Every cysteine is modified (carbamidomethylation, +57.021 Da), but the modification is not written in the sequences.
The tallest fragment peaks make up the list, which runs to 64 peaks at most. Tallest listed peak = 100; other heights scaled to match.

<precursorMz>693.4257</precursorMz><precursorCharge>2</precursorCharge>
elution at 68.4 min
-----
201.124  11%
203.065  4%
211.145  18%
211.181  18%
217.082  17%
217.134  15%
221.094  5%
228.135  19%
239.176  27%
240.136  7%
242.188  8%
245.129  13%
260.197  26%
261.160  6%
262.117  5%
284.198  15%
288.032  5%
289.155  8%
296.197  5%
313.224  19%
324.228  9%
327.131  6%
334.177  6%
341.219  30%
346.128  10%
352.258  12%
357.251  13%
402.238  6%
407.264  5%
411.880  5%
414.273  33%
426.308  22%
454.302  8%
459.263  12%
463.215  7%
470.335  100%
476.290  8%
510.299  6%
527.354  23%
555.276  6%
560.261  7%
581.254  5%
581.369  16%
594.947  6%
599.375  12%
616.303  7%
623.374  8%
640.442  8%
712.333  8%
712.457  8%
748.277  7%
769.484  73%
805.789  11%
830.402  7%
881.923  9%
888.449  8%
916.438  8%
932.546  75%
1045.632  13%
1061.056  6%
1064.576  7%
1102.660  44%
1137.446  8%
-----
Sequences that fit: {"GLLGLYGLEPLLK": "99%"}
Mods: none | Molecular formula: C67H112N14O17 | Intensity explained: 54% | Source protein: Purple acid phosphatase (LOC113512971, A0A6J1WFX8) | Taxon: Galleria mellonella | Order not fixed by the main ion series: G1-L3, P10-L11, L12-K13
Marked peaks: [(211.15, "int. PL"), (221.09, "int. YG"), (242.19, "y2-H2O"), (260.20, "y2"), (284.20, "b3"), (313.22, "a4"), (324.23, "int. PLL"), (334.18, "int. GLY"), (341.22, "b4"), (426.31, "a5"), (454.30, "b5"), (470.34, "y4"), (581.37, "y5-H2O"), (599.38, "y5"), (712.46, "y6"), (769.48, "y7"), (932.55, "y8"), (1045.63, "y9"), (1102.66, "y10")]

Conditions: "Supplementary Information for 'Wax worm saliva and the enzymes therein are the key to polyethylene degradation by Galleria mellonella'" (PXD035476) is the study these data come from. The sample was sourced from Galleria mellonella. Sample details: material: saliva; time: larva; medium: beeswax. The digesting enzyme was trypsin. Acquisition instrument: Q Exactive HF.